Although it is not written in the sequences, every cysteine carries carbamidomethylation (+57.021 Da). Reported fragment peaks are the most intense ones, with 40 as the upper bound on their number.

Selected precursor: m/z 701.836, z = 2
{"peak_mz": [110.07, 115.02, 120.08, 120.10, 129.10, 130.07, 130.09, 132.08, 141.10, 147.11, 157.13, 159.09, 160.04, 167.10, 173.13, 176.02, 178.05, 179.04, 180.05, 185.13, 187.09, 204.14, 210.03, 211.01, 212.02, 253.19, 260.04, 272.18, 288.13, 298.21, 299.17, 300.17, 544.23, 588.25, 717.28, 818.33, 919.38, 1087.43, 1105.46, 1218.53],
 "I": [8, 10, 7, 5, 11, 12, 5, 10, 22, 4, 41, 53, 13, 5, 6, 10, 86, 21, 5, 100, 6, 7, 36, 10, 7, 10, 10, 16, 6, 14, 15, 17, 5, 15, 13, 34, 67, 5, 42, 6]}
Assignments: y2+ 299.17, y4+ 588.25, y5+ 717.28, y6+ 818.33, y7+ 919.38, y8+ 1105.46, b2+ 185.13, b3+ 298.21, b10+ 1218.53, y8-H2O++ 544.23, a2+ 157.13, internal IW-CO 272.18, internal WT 288.13, internal IW 300.17, imm(W) 159.09
Peptide: IAIWTTECENR(+10.01)
Reliability: confident
Not ruled out: none found
Mods: a heavy SILAC label on R11 | Monoisotopic mass: 1401.6586 Da | Intensity explained: 57% | Bonds covered: 8 of 10 | From protein: Eukaryotic translation initiation factor 4E (EIF4E, P06730) | Species: Homo sapiens

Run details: Sampled organism(s): Homo sapiens. The sample: strain: HEK293; material: cells; extract: streptavidin pulldown; silac mix: light naive cells vs heavy SBP-tagged eIF4A1-expressing cells. The sample was digested using trypsin. Mass spectrometer: Q Exactive.